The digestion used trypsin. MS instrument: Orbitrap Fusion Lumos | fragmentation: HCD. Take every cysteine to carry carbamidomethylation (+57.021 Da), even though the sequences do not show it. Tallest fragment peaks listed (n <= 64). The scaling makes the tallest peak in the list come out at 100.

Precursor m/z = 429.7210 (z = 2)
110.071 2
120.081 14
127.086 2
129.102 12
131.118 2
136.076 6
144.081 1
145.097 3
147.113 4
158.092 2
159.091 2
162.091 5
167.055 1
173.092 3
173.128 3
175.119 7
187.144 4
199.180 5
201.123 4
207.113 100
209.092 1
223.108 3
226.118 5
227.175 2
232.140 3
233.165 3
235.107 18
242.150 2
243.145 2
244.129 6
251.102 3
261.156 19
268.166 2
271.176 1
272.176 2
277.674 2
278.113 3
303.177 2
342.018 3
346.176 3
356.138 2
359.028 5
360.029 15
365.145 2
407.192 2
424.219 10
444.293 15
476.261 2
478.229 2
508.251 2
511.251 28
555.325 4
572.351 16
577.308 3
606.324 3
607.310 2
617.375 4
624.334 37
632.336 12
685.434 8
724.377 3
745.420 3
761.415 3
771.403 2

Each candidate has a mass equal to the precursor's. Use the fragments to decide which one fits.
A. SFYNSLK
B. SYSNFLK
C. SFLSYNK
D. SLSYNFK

C; SFLSYNK. Matched b and y ions stand at 4 for A, 4 for B, 7 for C and 3 for D.

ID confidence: 99%
Fragment assignments: immonium F (120.081), y1-H2O (129.102), immonium Y (136.076), y1 (147.113), LS-CO internal (173.128), LS internal (201.123), a2 (207.113), SY-CO internal (223.108), b2 (235.107), y2-H2O (243.145), y2-NH3 (244.129), SY internal (251.102), y2 (261.156), YN internal (278.113), SYN internal (365.145), y3-NH3 (407.192), y3 (424.219), LSYN internal (478.229), y4 (511.251), y5-H2O (606.324), y5-NH3 (607.310), y5 (624.334), y6 (771.403)